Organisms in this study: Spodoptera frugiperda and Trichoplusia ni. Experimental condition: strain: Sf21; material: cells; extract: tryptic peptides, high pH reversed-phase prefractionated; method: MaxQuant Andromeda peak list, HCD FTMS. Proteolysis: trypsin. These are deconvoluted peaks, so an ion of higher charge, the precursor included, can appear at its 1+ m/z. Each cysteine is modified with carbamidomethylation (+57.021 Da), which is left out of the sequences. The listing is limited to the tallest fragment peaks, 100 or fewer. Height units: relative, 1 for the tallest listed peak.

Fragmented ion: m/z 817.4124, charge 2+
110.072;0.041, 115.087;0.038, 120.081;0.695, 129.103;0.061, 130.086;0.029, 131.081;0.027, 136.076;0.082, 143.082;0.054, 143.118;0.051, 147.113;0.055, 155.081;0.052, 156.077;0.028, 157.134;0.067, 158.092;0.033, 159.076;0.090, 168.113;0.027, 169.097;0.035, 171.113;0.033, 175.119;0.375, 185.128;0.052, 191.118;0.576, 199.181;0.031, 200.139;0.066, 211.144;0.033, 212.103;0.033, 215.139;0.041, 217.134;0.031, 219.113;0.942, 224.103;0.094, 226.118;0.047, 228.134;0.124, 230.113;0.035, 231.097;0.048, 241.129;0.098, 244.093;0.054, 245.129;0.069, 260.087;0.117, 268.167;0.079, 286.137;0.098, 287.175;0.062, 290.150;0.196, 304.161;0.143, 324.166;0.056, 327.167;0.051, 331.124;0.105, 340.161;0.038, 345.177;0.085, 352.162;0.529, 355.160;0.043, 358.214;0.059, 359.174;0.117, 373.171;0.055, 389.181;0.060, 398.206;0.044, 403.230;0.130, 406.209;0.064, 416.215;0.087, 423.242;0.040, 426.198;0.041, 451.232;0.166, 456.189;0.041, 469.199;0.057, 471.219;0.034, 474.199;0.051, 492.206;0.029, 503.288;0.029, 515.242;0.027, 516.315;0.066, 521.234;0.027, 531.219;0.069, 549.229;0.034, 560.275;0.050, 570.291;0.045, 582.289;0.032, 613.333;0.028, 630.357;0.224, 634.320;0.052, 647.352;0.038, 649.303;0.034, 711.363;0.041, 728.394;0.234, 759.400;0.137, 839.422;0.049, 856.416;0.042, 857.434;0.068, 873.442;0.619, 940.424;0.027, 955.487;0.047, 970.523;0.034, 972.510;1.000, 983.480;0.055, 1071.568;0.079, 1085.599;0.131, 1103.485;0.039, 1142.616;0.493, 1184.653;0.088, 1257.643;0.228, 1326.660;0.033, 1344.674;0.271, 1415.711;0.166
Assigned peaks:
mz,ion
175.12,y1 +R
304.16,y2 +E
403.23,y3 +V
516.32,y4 +L
630.36,y5 +N
759.40,y6 +E
873.44,y7 +N
972.51,y8 +V
1085.60,y9 +I
1142.62,y10 +G
1257.64,y11 +D
1344.67,y12 +S
1415.71,y13 +A
219.11,b2 +FA
290.15,b3 +A
492.21,b5 +SD
549.23,b6 +G
158.09,y1-NH3
613.33,y5-NH3
856.42,y7-NH3
955.49,y8-NH3
1326.66,y12-H2O
359.17,b4-H2O
474.20,b5-H2O
531.22,b6-H2O
191.12,a2
521.23,a6
115.09,AA-CO internal
131.08,AS-CO internal
143.08,AA internal
143.12,GI-CO internal
159.08,AS internal
171.11,GI internal
200.14,NL-CO internal
212.10,AAS-H2O internal
228.13,NL internal
230.11,AAS internal
244.09,NE internal
260.09,SDG internal
286.14,DGI internal
331.12,ASDG internal
373.17,SDGI internal
471.22,NENL internal
120.08,imm. F
Sequence: FAASDGIVNENLVER
Assignment confidence: very high, 99%
Next best: none found
Modified residues: none
Chemical formula: C70H112N20O25
Mass error: -0.3 ppm
Termini: one end was not made by the enzyme
Order not fixed by the main ion series: F1-A2